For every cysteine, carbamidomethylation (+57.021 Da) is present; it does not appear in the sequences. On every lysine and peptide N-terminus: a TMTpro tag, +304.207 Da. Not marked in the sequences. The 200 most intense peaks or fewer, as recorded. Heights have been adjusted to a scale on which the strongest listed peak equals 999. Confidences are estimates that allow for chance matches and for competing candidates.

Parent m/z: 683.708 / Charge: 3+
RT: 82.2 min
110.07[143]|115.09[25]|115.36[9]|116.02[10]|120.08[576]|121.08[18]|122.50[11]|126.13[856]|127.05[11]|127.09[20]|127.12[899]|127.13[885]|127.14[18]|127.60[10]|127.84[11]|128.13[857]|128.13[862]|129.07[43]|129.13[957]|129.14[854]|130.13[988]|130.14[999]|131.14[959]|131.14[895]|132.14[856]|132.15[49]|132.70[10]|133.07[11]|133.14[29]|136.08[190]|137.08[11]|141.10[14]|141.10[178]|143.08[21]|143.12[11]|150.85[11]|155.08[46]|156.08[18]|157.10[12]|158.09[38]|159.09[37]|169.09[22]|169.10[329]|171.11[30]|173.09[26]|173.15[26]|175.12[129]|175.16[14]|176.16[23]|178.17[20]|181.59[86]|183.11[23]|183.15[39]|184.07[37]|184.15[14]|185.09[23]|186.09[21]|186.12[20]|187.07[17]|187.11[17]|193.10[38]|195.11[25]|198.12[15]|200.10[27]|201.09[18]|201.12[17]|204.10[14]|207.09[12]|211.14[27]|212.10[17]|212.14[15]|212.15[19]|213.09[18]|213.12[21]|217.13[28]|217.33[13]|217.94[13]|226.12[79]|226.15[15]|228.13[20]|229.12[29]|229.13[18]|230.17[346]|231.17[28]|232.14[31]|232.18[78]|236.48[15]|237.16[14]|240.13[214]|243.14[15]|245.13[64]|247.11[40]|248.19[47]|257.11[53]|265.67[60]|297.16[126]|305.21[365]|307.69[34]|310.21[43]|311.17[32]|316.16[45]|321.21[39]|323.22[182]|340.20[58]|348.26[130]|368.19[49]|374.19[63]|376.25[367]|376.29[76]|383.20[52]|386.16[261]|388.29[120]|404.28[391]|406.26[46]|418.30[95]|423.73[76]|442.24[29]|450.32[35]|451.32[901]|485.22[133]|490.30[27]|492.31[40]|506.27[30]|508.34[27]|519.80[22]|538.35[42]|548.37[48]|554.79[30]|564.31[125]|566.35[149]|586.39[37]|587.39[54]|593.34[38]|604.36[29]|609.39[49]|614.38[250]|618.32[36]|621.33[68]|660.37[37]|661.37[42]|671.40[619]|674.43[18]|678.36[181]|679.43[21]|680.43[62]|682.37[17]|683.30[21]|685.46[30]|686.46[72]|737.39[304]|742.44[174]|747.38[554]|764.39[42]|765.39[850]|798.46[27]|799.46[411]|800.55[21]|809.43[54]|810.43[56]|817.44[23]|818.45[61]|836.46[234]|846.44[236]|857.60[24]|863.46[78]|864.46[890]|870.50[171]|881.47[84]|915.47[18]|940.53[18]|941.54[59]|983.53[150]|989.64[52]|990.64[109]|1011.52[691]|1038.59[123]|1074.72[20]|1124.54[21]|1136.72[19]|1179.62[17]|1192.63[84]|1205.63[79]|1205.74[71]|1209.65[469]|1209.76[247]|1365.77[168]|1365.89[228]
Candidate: VCGGSVFPAAGAGYK (0.99)
Mods: only the fixed ones
Monoisotopic mass: 2048.1010 Da
Cleavages seen: 14 of 14
Taxon: Mus musculus
Residues the ladder does not order: none
Annotated peaks:
| m/z | ion |
|---|---|
| 115.09 | int. AA-28 |
| 120.08 | imm. F |
| 121.08 | imm. F 13C |
| 126.13 | reporter ion |
| 127.12 | reporter ion |
| 127.13 | reporter ion |
| 127.14 | reporter ion |
| 128.13 | reporter ion |
| 128.13 | reporter ion |
| 129.07 | int. AG |
| 129.13 | reporter ion |
| 129.14 | reporter ion |
| 130.13 | reporter ion |
| 130.14 | reporter ion |
| 131.14 | reporter ion |
| 131.14 | reporter ion |
| 132.14 | reporter ion |
| 132.15 | reporter ion |
| 133.14 | reporter ion |
| 136.08 | imm. Y |
| 137.08 | imm. Y 13C |
| 141.10 | int. PA-28 |
| 143.08 | int. AA |
| 169.10 | int. PA |
| 186.09 | int. GAG |
| 187.11 | int. SV |
| 200.10 | int. AAG |
| 217.13 | int. FP-28 |
| 240.13 | int. PAA |
| 245.13 | int. FP |
| 297.16 | int. PAAG |
| 305.21 | intact tag |
| 307.69 | y2^2+ |
| 316.16 | int. FPA |
| 368.19 | int. PAAGA |
| 376.29 | a1 |
| 404.28 | b1 |
| 451.32 | y1 |
| 519.80 | y8^2+ |
| 564.31 | b2 |
| 593.34 | y9^2+ |
| 614.38 | y2 |
| 621.33 | b3 |
| 671.40 | y3 |
| 678.36 | b4 |
| 737.39 | a5 |
| 742.44 | y4 |
| 747.38 | b5-18 |
| 765.39 | b5 |
| 799.46 | y5 |
| 836.46 | a6 |
| 846.44 | b6-18 |
| 864.46 | b6 |
| 870.50 | y6 |
| 941.54 | y7 |
| 983.53 | a7 |
| 1011.52 | b7 |
| 1038.59 | y8 |
| 1179.62 | b9 |

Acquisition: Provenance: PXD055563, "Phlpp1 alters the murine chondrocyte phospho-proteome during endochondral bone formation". Sample organism: Mus musculus. Protein cleavage by trypsin. MS instrument: Orbitrap Fusion Lumos.